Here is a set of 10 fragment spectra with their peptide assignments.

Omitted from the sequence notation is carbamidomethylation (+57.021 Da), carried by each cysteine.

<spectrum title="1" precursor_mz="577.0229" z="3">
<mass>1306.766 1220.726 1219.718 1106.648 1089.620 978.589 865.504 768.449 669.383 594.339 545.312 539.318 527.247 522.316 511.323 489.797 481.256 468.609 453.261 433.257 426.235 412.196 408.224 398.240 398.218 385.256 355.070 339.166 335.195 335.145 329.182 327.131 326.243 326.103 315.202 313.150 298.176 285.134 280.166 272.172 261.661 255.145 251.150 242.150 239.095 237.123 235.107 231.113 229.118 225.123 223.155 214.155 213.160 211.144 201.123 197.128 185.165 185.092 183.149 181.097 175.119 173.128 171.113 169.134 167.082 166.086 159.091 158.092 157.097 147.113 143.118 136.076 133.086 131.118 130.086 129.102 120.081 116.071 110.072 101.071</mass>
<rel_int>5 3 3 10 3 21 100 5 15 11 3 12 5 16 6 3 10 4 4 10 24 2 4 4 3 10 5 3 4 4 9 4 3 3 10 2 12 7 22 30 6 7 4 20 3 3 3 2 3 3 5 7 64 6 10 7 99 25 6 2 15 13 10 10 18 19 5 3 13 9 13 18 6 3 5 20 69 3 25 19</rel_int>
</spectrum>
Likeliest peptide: LVLPSLQLPVFHIPR 99%
Modifications: none
Intensity explained: 81%
Peak identities:
Q immonium: 101.071
H immonium: 110.072
F immonium: 120.081
int. PS-CO: 157.097
y1-NH3: 158.092
int. PS-H2O: 167.082
int. PV-CO: 169.134
int. SL-CO: 173.128
y1: 175.119
int. LP-CO: 183.149
int. PS: 185.092
a2: 185.165
int. PV: 197.128
int. SL: 201.123
int. LP: 211.144
b2: 213.160
int. LQ-CO: 214.155
int. HI-CO: 223.155
int. LQ: 242.150
int. HI: 251.150
y2-NH3: 255.145
y4++: 261.661
y2: 272.172
int. LPS-H2O: 280.166
int. FH: 285.134
int. LPS: 298.176
b3: 326.243
int. SLQ: 329.182
y5++: 335.195
y3: 385.256
int. FHI: 398.218
int. PSLQ: 426.235
y7++: 433.257
y12+++: 468.609
int. PVFH: 481.256
y8++: 489.797
y4: 522.316
int. PSLQL: 539.318
y9-NH3++: 545.312
int. PVFHI: 594.339
y5: 669.383
y6: 768.449
y7: 865.504
y8: 978.589
y9-NH3: 1089.620
y9: 1106.648
y11: 1306.766

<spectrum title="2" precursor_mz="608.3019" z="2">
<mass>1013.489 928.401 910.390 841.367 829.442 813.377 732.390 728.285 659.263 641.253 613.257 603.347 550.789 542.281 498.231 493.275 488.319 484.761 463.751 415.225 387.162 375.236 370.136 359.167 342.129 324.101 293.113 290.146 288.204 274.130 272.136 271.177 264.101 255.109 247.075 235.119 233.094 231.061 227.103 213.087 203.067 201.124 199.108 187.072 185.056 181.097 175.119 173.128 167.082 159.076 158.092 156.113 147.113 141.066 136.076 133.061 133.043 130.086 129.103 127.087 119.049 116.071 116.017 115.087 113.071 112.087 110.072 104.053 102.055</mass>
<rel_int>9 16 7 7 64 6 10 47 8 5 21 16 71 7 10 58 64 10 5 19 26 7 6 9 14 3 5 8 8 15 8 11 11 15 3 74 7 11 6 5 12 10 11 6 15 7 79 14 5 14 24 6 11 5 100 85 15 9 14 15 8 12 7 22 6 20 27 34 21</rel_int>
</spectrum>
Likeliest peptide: DDRPEDLSLR 99%
Modifications: none
Intensity explained: 54%
Peak identities:
E immonium: 102.055
R-NH3 immonium: 112.087
y1-NH3: 158.092
int. LS-CO: 173.128
y1: 175.119
int. PE-CO: 199.108
int. LS: 201.124
a2: 203.067
int. PE: 227.103
b2: 231.061
y2-NH3: 271.177
int. DR: 272.136
y2: 288.204
int. PED: 342.129
a3: 359.167
b3-NH3: 370.136
y3: 375.236
b3: 387.162
y7++: 415.225
y8-NH3++: 484.761
y4: 488.319
y8++: 493.275
int. DRPE: 498.231
y9++: 550.789
y5: 603.347
b5: 613.257
b6: 728.285
y6: 732.390
a7: 813.377
y7: 829.442
b7: 841.367
b8-H2O: 910.390
b8: 928.401

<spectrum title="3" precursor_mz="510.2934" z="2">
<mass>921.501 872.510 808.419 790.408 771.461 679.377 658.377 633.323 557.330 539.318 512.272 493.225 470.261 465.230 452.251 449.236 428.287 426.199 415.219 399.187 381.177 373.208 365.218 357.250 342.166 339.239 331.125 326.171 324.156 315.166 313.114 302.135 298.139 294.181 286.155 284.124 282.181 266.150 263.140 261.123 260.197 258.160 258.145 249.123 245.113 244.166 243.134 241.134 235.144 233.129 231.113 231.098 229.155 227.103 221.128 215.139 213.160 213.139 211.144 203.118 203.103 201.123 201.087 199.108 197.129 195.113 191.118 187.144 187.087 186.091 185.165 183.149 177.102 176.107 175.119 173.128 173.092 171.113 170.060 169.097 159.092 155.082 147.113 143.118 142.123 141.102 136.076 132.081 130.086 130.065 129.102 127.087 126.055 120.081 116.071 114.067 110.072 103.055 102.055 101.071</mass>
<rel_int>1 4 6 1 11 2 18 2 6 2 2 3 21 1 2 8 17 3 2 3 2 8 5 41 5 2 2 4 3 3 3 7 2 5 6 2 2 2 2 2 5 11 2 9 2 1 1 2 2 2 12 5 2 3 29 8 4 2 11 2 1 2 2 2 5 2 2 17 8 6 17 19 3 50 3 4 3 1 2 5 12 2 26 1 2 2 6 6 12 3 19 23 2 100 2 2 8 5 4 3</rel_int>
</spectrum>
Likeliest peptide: FTITEAPIK 99%
Modifications: none
Intensity explained: 57%
Peak identities:
E immonium: 102.055
F immonium: 120.081
y1-H2O: 129.102
y1-NH3: 130.086
int. AP-CO: 141.102
y1: 147.113
int. AP: 169.097
int. EA-CO: 173.092
int. PI-CO: 183.149
int. TI-CO: 187.144
int. TI-H2O: 197.129
int. EA: 201.087
int. TE-CO: 203.103
int. PI: 211.144
int. TI: 215.139
a2: 221.128
int. TE: 231.098
b2-H2O: 231.113
b2: 249.123
y2: 260.197
int. API: 282.181
int. TEA-H2O: 284.124
int. EAP: 298.139
int. TEA: 302.135
y3-H2O: 339.239
y3: 357.250
int. TEAP: 399.187
int. ITEA: 415.219
y4: 428.287
y5-H2O: 539.318
y5: 557.330
y6: 658.377
y7: 771.461
y8: 872.510

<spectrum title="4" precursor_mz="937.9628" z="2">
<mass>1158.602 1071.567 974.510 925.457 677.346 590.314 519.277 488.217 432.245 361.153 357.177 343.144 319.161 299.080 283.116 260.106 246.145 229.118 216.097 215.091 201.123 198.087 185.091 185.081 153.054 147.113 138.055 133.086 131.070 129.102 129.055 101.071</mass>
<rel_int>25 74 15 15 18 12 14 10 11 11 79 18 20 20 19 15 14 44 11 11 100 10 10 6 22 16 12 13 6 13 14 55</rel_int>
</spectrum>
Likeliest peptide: DIQMTQSPPSLSASLGDK 99%
Modifications: none
Intensity explained: 79%
Peak identities:
Q immonium: 101.071
y1-H2O: 129.102
y1: 147.113
int. SP: 185.091
int. QS-H2O: 198.087
a2: 201.123
int. QS: 216.097
b2: 229.118
int. QM: 260.106
y3: 319.161
int. QMT-H2O: 343.144
b3: 357.177
int. QMT: 361.153
y4: 432.245
b4: 488.217
y5: 519.277
y6: 590.314
y7: 677.346
y10: 974.510
y11: 1071.567
y12: 1158.602

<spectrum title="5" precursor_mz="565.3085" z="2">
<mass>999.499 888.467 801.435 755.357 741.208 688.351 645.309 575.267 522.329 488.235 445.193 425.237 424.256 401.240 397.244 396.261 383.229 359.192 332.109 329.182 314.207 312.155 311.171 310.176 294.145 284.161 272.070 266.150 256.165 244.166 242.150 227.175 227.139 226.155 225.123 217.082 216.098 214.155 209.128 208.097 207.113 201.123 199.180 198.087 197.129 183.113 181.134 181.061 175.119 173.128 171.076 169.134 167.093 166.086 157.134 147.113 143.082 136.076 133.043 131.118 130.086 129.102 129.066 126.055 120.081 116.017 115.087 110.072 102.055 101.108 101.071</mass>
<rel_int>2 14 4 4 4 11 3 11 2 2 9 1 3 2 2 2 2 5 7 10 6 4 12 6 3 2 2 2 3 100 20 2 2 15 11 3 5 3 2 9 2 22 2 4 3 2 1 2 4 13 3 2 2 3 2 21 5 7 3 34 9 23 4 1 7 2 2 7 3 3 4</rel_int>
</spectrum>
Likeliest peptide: IQSILSEDPK 99%
Modifications: none
Intensity explained: 72%
Peak identities:
Q immonium: 101.071
K immonium: 101.108
E immonium: 102.055
y1-H2O: 129.102
y1-NH3: 130.086
y1: 147.113
int. SI-CO: 173.128
int. SI-H2O: 183.113
int. QS-H2O: 198.087
int. IL-CO: 199.180
int. SI: 201.123
a2: 214.155
int. QS: 216.098
int. SE: 217.082
b2-NH3: 225.123
y2-H2O: 226.155
y2-NH3: 227.139
int. IL: 227.175
b2: 242.150
y2: 244.166
b3-H2O: 311.171
b3-NH3: 312.155
int. SIL: 314.207
b3: 329.182
int. SED: 332.109
y3: 359.192
int. SILS: 401.240
b4-H2O: 424.256
b4-NH3: 425.237
int. LSED: 445.193
y4: 488.235
y5: 575.267
y6: 688.351
y7: 801.435
y8: 888.467
y9-NH3: 999.499

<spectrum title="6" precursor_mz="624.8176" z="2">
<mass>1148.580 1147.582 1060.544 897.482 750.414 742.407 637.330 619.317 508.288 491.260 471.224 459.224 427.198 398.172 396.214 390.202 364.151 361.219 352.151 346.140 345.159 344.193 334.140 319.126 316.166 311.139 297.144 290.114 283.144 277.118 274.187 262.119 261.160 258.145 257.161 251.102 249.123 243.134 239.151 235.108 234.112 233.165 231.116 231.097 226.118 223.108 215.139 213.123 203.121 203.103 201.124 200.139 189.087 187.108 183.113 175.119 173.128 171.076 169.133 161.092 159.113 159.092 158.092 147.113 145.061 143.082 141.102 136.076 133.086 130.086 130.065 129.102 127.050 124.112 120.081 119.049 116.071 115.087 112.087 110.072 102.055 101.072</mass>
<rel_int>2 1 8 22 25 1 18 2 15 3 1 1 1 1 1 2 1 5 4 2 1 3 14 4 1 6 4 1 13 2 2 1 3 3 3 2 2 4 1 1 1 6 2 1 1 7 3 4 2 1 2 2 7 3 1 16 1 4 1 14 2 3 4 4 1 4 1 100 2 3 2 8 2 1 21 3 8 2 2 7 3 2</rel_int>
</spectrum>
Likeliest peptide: TSYFIEFSVR 99%
Modifications: none
Intensity explained: 79%
Peak identities:
E immonium: 102.055
R-NH3 immonium: 112.087
F immonium: 120.081
Y immonium: 136.076
y1-NH3: 158.092
int. SV-CO: 159.113
a2: 161.092
b2-H2O: 171.076
y1: 175.119
int. SV: 187.108
b2: 189.087
int. IE-CO: 215.139
int. SY-CO: 223.108
int. FI-CO: 233.165
int. FS: 235.108
int. IE: 243.134
int. EF-CO: 249.123
int. SY: 251.102
y2-NH3: 257.161
int. FI: 261.160
y2: 274.187
int. EF: 277.118
int. YF-CO: 283.144
int. YF: 311.139
b3-H2O: 334.140
y3-NH3: 344.193
int. EFS-H2O: 346.140
b3: 352.151
y3: 361.219
int. EFS: 364.151
int. FIE: 390.202
int. SYF: 398.172
y4-NH3: 491.260
y4: 508.288
y5-H2O: 619.317
y5: 637.330
y6: 750.414
y7: 897.482
y8: 1060.544
y9: 1147.582
y9 M+1: 1148.580

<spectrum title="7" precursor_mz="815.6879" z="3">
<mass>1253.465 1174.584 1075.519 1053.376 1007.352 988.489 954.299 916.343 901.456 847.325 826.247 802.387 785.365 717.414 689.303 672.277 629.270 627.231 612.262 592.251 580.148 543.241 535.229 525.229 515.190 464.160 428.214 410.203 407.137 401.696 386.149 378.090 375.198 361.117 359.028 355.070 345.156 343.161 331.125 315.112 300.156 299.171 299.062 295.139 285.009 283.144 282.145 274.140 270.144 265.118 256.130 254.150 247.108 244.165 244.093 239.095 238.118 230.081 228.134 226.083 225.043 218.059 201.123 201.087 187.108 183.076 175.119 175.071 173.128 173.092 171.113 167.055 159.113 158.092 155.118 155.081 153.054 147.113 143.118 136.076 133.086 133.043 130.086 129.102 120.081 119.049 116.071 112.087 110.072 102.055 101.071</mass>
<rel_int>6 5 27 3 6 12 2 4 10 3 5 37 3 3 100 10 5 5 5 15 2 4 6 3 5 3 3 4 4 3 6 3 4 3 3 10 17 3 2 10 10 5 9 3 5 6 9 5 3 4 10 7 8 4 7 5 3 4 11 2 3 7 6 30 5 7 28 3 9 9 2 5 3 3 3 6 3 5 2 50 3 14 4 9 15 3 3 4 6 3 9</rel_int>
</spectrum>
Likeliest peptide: EAVQDSCGCYTVSSVLPGCAER 99%
Modifications: only the fixed ones
Intensity explained: 78%
Peak identities:
Q immonium: 101.071
a1: 102.055
R-NH3 immonium: 112.087
C(cam) immonium: 133.043
Y immonium: 136.076
int. AV-CO: 143.118
int. PG: 155.081
y1-NH3: 158.092
int. VS-CO: 159.113
int. AV: 171.113
a2: 173.092
int. TV-CO: 173.128
int. SS: 175.071
y1: 175.119
b2-H2O: 183.076
int. VS: 187.108
b2: 201.087
int. TV: 201.123
int. CG: 218.059
int. VQ: 228.134
int. QD: 244.093
int. YT-H2O: 247.108
int. VSS-H2O: 256.130
int. YT: 265.118
int. VSS: 274.140
b3-H2O: 282.145
int. AVQ: 299.171
b3: 300.156
int. PGC: 315.112
int. QDS: 331.125
int. VQD: 343.161
y6++: 345.156
int. CAE: 361.117
y3: 375.198
int. CGC: 378.090
int. PGCA: 386.149
y7++: 401.696
b4-H2O: 410.203
b4: 428.214
int. PGCAE: 515.190
b5-H2O: 525.229
y4: 535.229
b5: 543.241
y5: 592.251
b6-H2O: 612.262
y6-NH3: 672.277
y6: 689.303
y7-NH3: 785.365
y7: 802.387
b8: 847.325
y8: 901.456
y9: 988.489
b9: 1007.352
y10: 1075.519
y11: 1174.584
b11-H2O: 1253.465

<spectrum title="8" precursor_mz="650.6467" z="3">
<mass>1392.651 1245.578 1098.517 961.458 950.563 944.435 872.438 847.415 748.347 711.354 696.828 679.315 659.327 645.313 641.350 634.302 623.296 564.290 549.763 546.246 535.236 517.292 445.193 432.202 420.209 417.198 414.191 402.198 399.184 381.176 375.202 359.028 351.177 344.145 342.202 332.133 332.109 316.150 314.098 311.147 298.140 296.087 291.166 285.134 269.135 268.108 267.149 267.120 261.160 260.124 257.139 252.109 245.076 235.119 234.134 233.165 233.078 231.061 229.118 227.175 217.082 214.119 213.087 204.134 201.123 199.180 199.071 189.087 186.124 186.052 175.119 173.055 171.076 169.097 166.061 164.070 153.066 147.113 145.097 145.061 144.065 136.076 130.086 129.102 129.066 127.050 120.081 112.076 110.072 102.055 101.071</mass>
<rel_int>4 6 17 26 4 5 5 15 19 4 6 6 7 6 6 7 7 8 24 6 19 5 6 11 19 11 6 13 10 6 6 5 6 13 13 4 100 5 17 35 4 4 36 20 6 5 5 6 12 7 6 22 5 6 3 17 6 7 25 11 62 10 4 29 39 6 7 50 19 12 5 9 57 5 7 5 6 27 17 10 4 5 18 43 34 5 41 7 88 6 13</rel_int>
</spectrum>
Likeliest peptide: TDDIIFFHNVNVDESGK 99%
Modifications: none
Intensity explained: 73%
Peak identities:
E immonium: 102.055
H immonium: 110.072
F immonium: 120.081
int. SG-H2O: 127.050
y1-H2O: 129.102
y1-NH3: 130.086
int. SG: 145.061
y1: 147.113
y2-H2O: 186.124
a2: 189.087
b2-H2O: 199.071
int. II-CO: 199.180
int. DI-CO: 201.123
y2: 204.134
int. NV: 214.119
b2: 217.082
int. II: 227.175
int. DI: 229.118
int. DD: 231.061
int. IF-CO: 233.165
int. DE: 245.076
int. HN: 252.109
int. FH-CO: 257.139
int. IF: 261.160
int. FH: 285.134
y3: 291.166
b3-H2O: 314.098
b3: 332.109
int. DII: 342.202
int. DDI: 344.145
int. HNV: 351.177
y4-H2O: 402.198
a4: 417.198
y4: 420.209
int. FFH: 432.202
b4: 445.193
y5: 535.236
int. FFHN: 546.246
y10++: 549.763
y11++: 623.296
y6: 634.302
y12++: 696.828
y7: 748.347
y8: 847.415
y9-NH3: 944.435
y9: 961.458
y10: 1098.517
y11: 1245.578
y12: 1392.651

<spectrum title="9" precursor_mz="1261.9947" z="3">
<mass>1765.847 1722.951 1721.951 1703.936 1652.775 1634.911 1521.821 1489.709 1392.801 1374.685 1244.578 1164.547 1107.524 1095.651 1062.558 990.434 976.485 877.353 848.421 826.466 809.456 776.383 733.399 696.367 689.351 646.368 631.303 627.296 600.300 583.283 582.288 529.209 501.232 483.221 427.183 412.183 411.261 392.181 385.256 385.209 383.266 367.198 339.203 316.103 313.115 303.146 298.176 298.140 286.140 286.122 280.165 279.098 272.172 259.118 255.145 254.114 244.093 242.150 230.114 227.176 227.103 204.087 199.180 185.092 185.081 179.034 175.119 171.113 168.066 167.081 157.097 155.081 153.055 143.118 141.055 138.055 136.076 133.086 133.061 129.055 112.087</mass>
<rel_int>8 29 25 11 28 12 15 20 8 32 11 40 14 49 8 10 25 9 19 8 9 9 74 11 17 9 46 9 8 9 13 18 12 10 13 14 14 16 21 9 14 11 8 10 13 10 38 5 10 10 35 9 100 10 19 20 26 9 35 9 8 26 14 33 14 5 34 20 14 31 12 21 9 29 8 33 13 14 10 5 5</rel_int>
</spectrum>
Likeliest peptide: AVDQSVLLLRPEAELSPSLIYDLPGMQDSNFIPR 99%
Modifications: none
Intensity explained: 75%
Peak identities:
R-NH3 immonium: 112.087
Y immonium: 136.076
a2: 143.118
int. PG: 155.081
int. SP-CO: 157.097
int. SP-H2O: 167.081
b2: 171.113
y1: 175.119
int. SP: 185.092
int. LL-CO: 199.180
int. PE: 227.103
int. LL: 227.176
int. DQ: 244.093
y2-NH3: 255.145
y2: 272.172
int. YD: 279.098
int. LSP-H2O: 280.165
int. PGM: 286.122
b3: 286.140
int. PEA: 298.140
int. LSP: 298.176
int. LSPS: 385.209
y3: 385.256
int. IYD: 392.181
int. PSLI: 411.261
int. PEAE: 427.183
b5-H2O: 483.221
b5: 501.232
int. PGMQD: 529.209
b6-H2O: 582.288
b6: 600.300
int. PEAELS: 627.296
y11++: 631.303
y5: 646.368
int. PSLIYD: 689.351
y6: 733.399
b8: 826.466
y7: 848.421
y8: 976.485
b10: 1095.651
y9: 1107.524
y10: 1164.547
y11-NH3: 1244.578
y12: 1374.685
y13: 1489.709
b14: 1521.821
b15: 1634.911
y14: 1652.775
b16-H2O: 1703.936
b16: 1721.951
b16 M+1: 1722.951
y15: 1765.847

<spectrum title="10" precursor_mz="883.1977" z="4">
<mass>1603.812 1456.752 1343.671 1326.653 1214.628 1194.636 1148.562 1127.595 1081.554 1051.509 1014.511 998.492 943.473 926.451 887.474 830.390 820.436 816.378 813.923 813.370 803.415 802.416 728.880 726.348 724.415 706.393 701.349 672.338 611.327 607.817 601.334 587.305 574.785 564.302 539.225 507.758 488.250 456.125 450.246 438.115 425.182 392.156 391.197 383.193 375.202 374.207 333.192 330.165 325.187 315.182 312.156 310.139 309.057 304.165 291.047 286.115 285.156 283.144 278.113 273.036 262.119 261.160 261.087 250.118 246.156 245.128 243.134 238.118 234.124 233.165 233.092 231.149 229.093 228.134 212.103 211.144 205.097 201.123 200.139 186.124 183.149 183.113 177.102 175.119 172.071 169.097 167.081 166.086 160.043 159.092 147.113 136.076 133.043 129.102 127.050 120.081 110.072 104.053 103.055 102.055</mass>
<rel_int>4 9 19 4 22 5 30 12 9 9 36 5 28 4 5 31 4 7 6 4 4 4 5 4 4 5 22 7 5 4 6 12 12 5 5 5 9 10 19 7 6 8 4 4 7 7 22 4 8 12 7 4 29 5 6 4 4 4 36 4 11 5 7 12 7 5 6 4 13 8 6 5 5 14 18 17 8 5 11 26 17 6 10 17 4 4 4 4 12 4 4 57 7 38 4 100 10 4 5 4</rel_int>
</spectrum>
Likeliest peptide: GKFPLYNLGFGNNLNYNFLESLALENHGFAR 99%
Modifications: none
Intensity explained: 72%
Peak identities:
E immonium: 102.055
H immonium: 110.072
F immonium: 120.081
Y immonium: 136.076
b2-NH3: 169.097
int. GN: 172.071
y1: 175.119
int. GF-CO: 177.102
int. SL-H2O: 183.113
int. PL-CO: 183.149
b2: 186.124
int. NL-CO: 200.139
int. SL: 201.123
int. GF: 205.097
int. PL: 211.144
int. NL: 228.134
int. NN: 229.093
int. FL-CO: 233.165
int. NF-CO: 234.124
int. LE: 243.134
int. FP: 245.128
y2: 246.156
int. YN-CO: 250.118
int. FL: 261.160
int. NF: 262.119
int. YN: 278.113
int. NLG: 285.156
int. GNN: 286.115
int. LES-H2O: 312.156
b3-H2O: 315.182
int. LES: 330.165
b3: 333.192
int. PLY: 374.207
int. NFL: 375.202
int. LYN: 391.197
int. NYN: 392.156
int. YNF: 425.182
y4: 450.246
int. PLYN: 488.250
y9++: 507.758
int. NYNF: 539.225
y10++: 564.302
y5: 587.305
int. PLYNL: 601.334
y11++: 607.817
y12++: 672.338
y6: 701.349
b6: 706.393
y13++: 728.880
y14++: 802.416
b7-NH3: 803.415
y7-NH3: 813.370
b7: 820.436
y7: 830.390
y8-NH3: 926.451
y8: 943.473
y9: 1014.511
y10: 1127.595
b11: 1194.636
y11: 1214.628
y12-NH3: 1326.653
y12: 1343.671
y13: 1456.752
y14: 1603.812

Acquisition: Sampled organism(s): Rattus norvegicus. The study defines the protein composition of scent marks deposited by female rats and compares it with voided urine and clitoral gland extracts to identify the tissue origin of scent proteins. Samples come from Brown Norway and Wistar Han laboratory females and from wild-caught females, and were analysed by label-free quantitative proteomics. Digestion of the proteins employed trypsin.